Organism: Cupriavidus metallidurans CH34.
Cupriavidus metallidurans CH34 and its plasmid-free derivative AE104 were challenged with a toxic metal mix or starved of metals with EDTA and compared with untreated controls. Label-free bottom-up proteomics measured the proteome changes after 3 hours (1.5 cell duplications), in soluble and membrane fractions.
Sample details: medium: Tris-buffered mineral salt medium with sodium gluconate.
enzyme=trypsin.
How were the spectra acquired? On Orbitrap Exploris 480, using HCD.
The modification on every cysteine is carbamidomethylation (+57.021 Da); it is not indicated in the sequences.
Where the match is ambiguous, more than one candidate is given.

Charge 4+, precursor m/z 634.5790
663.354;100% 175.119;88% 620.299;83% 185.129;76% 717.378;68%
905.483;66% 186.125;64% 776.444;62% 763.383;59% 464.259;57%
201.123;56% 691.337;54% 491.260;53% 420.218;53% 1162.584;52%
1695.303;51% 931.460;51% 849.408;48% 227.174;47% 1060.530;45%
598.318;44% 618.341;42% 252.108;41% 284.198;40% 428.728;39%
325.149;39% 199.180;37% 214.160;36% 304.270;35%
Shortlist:
1) ILVDQLSVFAALEGTESAAEAASSR (90%)
Mods: none
Error: +0.2 ppm
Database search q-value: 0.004
Protein: DNA-directed RNA polymerase subunit alpha (rpoA, Q1LI63)
Residues: 219-243
Precursor neutral mass: 2534.287 Da
Order taken from the database: V3-E16, S17-A18, A22-S24
Fragment annotation:
663.354;100%(none) 175.119;88%(y1) 620.299;83%(y6) 185.129;76%(none) 717.378;68%(none)
905.483;66%(none) 186.125;64%(none) 776.444;62%(none) 763.383;59%(none) 464.259;57%(none)
201.123;56%(none) 691.337;54%(y7) 491.260;53%(y5) 420.218;53%(y4) 1162.584;52%(none)
1695.303;51%(none) 931.460;51%(none) 849.408;48%(y9) 227.174;47%(b2) 1060.530;45%(none)
598.318;44%(none) 618.341;42%(none) 252.108;41%(none) 284.198;40%(none) 428.728;39%(none)
325.149;39%(none) 199.180;37%(a2) 214.160;36%(none) 304.270;35%(none)